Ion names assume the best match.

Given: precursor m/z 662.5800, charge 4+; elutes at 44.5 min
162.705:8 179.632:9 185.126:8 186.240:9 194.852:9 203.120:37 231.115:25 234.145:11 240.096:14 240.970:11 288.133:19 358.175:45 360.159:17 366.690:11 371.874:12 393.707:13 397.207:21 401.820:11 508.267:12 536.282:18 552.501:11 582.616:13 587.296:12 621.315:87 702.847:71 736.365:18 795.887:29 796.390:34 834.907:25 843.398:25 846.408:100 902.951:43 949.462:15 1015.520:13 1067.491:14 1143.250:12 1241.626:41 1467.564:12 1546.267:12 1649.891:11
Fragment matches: 536.28 [y(5)+] | 1015.52 [y(9)+] | 508.27 [y(9)++] | 1241.63 [y(11)+ +PE] | 621.32 [y(11)++] | 702.85 [y(12)++ +Y] | 795.89 [y(13)++ +W] | 846.41 [y(14)++ +T] | 902.95 [y(15)++ +I] | 231.12 [b(2)+ +MV] | 360.16 [b(3)+ +E] | 843.40 [b(7)+] | 203.12 [a(2)+] | 288.13 [internal TW] | 796.39 [y(13)++ 13C]
Top hit: MVELNQQITWYPEHVKDGQFGK
Match probability: 90%
Close rivals: none in contention
Modifications: none; Precursor mass error: +0.3 ppm; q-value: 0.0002; Protein match: Isoleucine--tRNA ligase (ileS, A0QX46); Organism: Mycolicibacterium smegmatis; Order not fixed by the main ion series: M1-V2, L4-Q7, P12-E13, H14-D17, G18-K22

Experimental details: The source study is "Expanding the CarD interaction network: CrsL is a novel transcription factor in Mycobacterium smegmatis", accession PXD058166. In terms of species, the sample is from Mycolicibacterium smegmatis. Conditions of this sample: material: cells; genotype: CarD-FLAG; treatment: anhydrotetracycline induction; dose: 1 ng/mL anhydrotetracycline; time: exponential phase (6 h); medium: Middlebrook 7H9 with 0.2% glycerol and 0.05% Tween 80; extract: anti-FLAG immunoprecipitation eluate. Digest: trypsin. MS2 spectra: HCD, acquired on Orbitrap Fusion Lumos.